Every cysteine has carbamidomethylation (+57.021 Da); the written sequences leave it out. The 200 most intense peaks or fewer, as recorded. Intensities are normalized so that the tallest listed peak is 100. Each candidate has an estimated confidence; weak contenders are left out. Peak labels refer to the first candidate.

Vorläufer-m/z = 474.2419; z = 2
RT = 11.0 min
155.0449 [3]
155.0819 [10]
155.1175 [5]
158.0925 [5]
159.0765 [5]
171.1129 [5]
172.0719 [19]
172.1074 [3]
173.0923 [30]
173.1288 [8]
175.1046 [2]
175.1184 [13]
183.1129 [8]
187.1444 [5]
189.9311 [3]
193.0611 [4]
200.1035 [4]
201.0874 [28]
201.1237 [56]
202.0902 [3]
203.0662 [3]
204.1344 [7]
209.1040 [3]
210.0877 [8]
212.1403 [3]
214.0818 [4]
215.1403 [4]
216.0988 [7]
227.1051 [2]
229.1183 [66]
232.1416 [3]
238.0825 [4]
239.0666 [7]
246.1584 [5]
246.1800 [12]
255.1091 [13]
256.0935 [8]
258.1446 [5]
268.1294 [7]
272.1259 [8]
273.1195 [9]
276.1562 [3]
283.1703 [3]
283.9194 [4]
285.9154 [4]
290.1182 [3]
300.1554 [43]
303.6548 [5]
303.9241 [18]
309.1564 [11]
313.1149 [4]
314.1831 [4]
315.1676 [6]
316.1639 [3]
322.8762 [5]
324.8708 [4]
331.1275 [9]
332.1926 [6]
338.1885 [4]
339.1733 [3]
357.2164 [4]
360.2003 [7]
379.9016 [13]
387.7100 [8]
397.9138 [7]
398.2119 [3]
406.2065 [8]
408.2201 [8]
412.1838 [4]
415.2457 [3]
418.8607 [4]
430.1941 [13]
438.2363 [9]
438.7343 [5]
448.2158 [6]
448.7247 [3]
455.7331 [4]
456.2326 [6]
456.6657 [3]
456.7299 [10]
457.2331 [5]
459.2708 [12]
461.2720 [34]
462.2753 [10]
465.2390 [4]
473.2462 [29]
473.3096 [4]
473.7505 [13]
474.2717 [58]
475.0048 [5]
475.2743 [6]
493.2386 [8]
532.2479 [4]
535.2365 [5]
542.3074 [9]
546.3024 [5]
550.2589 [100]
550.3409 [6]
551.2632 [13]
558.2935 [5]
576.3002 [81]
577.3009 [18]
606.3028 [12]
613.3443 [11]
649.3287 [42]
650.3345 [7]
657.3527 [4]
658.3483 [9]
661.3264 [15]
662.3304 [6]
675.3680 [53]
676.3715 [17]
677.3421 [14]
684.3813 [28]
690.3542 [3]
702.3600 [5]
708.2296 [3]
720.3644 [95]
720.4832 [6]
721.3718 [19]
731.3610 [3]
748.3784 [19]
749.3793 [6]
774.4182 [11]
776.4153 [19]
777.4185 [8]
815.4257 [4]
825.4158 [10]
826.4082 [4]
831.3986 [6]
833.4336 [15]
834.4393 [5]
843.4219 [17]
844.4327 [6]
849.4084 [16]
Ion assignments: 246.18: y2 +VK; 461.27: y4 +SQ; 576.30: y5 +D; 675.37: y6 +V; 338.19: y6(2+); 776.42: y7 +T; 833.43: y8 +G; 172.07: b2 +NG; 273.12: b3 +T; 357.22: y3-NH3; 558.29: y5-H2O; 657.35: y6-H2O; 815.43: y8-H2O; 408.22: y8-H2O(2+); 155.04: b2-NH3; 255.11: b3-H2O; 256.09: b3-NH3; 465.24: precursor-H2O(2+); 258.14: int. GTV; 313.11: int. DSQ-H2O; 315.17: int. SQV; 331.13: int. DSQ; 430.19: int. VDSQ; 462.28: y4+i; 577.30: y5+i; 676.37: y6+i; 777.42: y7+i; 834.44: y8+i
Possible sequences:
1) NGTVDSQVK 0.99
Chemical formula: C38H66N12O16
Calculated mass: 946.4720 Da
Error: -2.9 ppm
Share of listed intensity explained: 25%
Precursor neutral mass: 946.469 Da
Residues whose order the peaks leave open: S6-Q7, V8-K9

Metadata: Species: Nicotiana benthamiana. Sample details: material: leaf; treatment: biotin labelling; time: 2 h; extract: streptavidin enrichment of biotinylated proteins. Proteins were digested with trypsin. Run on Q Exactive, fragmented with HCD.